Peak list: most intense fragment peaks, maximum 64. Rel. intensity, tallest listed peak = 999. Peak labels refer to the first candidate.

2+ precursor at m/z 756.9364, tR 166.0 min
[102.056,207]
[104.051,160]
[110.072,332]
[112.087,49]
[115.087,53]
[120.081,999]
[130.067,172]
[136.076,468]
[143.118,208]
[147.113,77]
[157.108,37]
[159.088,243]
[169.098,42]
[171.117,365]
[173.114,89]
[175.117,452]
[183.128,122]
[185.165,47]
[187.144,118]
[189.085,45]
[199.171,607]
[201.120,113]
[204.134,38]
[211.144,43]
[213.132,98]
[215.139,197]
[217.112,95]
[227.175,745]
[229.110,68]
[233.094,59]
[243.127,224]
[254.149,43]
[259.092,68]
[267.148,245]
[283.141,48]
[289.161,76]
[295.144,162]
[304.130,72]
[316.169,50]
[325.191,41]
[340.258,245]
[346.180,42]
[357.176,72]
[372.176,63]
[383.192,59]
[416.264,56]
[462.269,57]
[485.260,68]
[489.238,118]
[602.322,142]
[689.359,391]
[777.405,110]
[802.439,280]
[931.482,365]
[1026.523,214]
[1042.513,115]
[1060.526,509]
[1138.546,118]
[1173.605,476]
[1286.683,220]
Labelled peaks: 102.06 imm E, 112.09 imm R-NH3, 157.11 y1-H2O, 175.12 y1, 227.18 b2, 289.16 y2, 340.26 b3, 372.18 int. LEE, 485.26 int. LLEE, 489.24 y4, 602.32 y5, 689.36 y6, 802.44 y7, 931.48 y8, 1042.51 y9-H2O, 1060.53 y9, 1173.61 y10, 1286.68 y11
Leading candidate: LLLLEELSLAENR (prob. 99%)
Modified residues: none; Mass error: +1.5 ppm; Protein match: Mimecan (OGN, Q9W6H0); Neutral mass: 1511.858 Da

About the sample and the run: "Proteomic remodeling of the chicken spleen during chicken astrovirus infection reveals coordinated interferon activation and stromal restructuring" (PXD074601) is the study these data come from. Species of origin: Gallus gallus. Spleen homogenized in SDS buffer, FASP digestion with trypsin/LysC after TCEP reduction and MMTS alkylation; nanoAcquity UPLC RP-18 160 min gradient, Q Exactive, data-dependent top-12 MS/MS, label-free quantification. Recorded for this sample: strain: specific-pathogen-free White Leghorn; material: spleen; time: 4 days post-infection. Cleaved with trypsin. The measurements were made on Q Exactive.